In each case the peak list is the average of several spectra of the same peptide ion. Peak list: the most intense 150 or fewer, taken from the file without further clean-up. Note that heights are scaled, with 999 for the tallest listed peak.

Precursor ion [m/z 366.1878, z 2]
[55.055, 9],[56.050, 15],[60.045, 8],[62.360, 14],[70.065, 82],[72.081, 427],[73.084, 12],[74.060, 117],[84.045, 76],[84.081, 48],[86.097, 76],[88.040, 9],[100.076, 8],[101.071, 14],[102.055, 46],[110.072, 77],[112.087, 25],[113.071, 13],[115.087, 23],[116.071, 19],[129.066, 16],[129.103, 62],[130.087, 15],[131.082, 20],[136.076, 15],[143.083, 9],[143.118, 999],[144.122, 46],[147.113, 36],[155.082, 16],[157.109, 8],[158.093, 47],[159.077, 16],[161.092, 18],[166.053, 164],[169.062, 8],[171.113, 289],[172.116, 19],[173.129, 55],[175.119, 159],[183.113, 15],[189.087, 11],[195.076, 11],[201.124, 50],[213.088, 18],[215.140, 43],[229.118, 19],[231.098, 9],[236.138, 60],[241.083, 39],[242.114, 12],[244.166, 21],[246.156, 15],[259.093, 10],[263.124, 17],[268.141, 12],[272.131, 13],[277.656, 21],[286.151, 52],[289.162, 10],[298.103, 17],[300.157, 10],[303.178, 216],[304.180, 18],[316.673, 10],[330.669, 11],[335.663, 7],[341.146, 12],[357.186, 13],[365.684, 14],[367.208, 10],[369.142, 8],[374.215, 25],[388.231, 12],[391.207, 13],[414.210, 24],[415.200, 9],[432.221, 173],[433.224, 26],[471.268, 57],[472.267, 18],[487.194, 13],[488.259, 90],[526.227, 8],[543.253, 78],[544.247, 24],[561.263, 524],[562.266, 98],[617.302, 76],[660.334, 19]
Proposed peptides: {"AVEEGAR": "very high, 99%"}
PTMs: none | Protein match: Lactaldehyde dehydrogenase (aldA, P25553) | Organism: Escherichia coli
Peak annotations: [(175.119, "y1"), (246.156, "y2"), (303.178, "y3"), (432.221, "y4"), (561.263, "y5"), (660.334, "y6"), (330.669, "y6++"), (171.113, "b2"), (300.157, "b3"), (157.109, "y1-H2O"), (158.093, "y1-NH3"), (286.151, "y3-NH3"), (414.210, "y4-H2O"), (543.253, "y5-H2O"), (272.131, "y5-H2O++"), (143.118, "a2"), (357.186, "precursor-H2O++"), (101.071, "internal GA-CO"), (129.066, "internal GA"), (201.124, "internal VE-CO"), (229.118, "internal VE"), (231.098, "internal EE-CO"), (241.083, "internal EE-H2O"), (259.093, "internal EE"), (72.081, "imm. V"), (84.045, "imm. E-H2O"), (102.055, "imm. E"), (112.087, "imm. R-NH3"), (73.084, "imm. V isotope"), (144.122, "a2 isotope"), (172.116, "b2 isotope"), (304.180, "y3 isotope"), (433.224, "y4 isotope"), (544.247, "y5-H2O isotope"), (562.266, "y5 isotope")]

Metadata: Biological source: Escherichia coli. Acquired with HCD fragmentation.